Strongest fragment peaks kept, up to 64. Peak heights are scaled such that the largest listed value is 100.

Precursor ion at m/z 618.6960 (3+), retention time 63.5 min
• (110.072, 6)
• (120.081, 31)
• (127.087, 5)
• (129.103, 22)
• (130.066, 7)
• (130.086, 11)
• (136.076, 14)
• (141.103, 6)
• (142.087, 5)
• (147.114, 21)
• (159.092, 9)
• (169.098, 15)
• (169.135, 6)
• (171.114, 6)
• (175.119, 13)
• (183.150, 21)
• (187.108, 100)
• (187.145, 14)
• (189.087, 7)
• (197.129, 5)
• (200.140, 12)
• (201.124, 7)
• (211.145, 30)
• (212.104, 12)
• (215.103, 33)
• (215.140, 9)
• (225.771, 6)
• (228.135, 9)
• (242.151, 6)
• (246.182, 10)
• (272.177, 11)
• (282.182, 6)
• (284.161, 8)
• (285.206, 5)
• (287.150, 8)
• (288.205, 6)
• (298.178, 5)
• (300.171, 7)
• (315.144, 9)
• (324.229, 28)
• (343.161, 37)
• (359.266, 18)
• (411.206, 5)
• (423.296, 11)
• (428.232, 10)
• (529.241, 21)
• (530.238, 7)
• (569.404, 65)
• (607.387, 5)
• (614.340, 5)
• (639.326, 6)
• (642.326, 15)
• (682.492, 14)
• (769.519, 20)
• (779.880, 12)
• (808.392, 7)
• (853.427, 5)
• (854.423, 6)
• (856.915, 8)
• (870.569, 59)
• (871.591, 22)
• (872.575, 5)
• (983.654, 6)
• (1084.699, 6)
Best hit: DVQWLQTITSLPILVK 99%
Theoretical neutral mass: 1853.0662 Da
Mass error: -0.0 ppm
Explained intensity: 74%
Backbone bonds with an ion: 13 of 15
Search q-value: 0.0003
Order taken from the database: D1-V2, P12-I13
Ions assigned:
mz,ion
147.11,y1
246.18,y2
359.27,y3
569.40,y5
285.21,y5(2+)
682.49,y6
769.52,y7
870.57,y8
983.65,y9
1084.70,y10
215.10,b2
343.16,b3
529.24,b4
642.33,b5
129.10,y1-H2O
130.09,y1-NH3
853.43,b7-H2O
187.11,a2
183.15,LP-CO internal
187.15,TI-CO internal
189.09,TS internal
197.13,TI-H2O internal
200.14,VQ-CO internal
201.12,SL internal
211.15,LP internal
215.14,TI internal
228.14,VQ internal
242.15,LQ internal
272.18,WL-CO internal
287.15,QW-CO internal
298.18,SLP internal
300.17,WL internal
315.14,QW internal
324.23,LPI internal
423.30,PILV internal
428.23,QWL internal
159.09,imm(W)

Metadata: Enzyme used for proteolysis: trypsin. For these spectra the fragmentation method was HCD.